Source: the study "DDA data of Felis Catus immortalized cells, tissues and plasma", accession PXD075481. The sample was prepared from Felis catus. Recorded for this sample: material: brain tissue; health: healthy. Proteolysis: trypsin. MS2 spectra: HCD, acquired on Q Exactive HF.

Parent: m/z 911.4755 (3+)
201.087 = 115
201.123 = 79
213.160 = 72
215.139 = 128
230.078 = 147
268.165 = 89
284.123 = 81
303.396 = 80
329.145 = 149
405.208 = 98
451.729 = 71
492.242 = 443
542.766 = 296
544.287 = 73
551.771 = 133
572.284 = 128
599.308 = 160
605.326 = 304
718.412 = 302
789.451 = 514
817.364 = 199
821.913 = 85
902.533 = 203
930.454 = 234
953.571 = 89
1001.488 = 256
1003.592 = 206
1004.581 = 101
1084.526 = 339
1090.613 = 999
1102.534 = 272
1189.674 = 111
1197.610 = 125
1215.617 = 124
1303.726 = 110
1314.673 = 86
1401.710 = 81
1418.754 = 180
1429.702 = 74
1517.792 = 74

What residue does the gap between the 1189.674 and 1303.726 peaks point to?
The interval measures 114.052 and matches asparagine (N), residue mass 114.043.

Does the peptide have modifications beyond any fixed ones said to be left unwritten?
No modification to report.

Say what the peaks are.
y3 +TER = 405.21 | y4 +S = 492.24 | y5 +I = 605.33 | y6 +L = 718.41 | y7 +A = 789.45 | y8 +L = 902.53 | y9 +T = 1003.59 | y10 +S = 1090.61 | y11 +V = 1189.67 | y12 +N = 1303.73 | y13 +D = 1418.75 | b5 = 572.28 | b8 +GGM = 817.36 | b9 +I = 930.45 | b10 +A = 1001.49 | b11 +T = 1102.53 | b11^2 = 551.77 | b12 +L = 1215.62 | b13 +V = 1314.67 | b14 +D = 1429.70 | b16^2 +NV = 821.91 | y13-NH3 = 1401.71 | b11-H2O = 1084.53 | b11-H2O^2 = 542.77 | b12-H2O = 1197.61 | b12-H2O^2 = 599.31 | a5 = 544.29 | internal-IS = 201.12 | internal-LV = 213.16 | internal-TL = 215.14 | internal-DN = 230.08 | internal-VDN = 329.15

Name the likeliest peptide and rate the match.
{"YGTLHGGMIATLVDNVSTLALISTER": "99%"}

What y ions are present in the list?
y3, y4, y5, y6, y7, y8, y9, y10, y11, y12 and y13.

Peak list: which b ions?
b5, b8, b9, b10, b11, b12, b13, b14 and b16.

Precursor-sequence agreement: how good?
The mass error is -6.1 ppm, as the calculated m/z is 911.4811.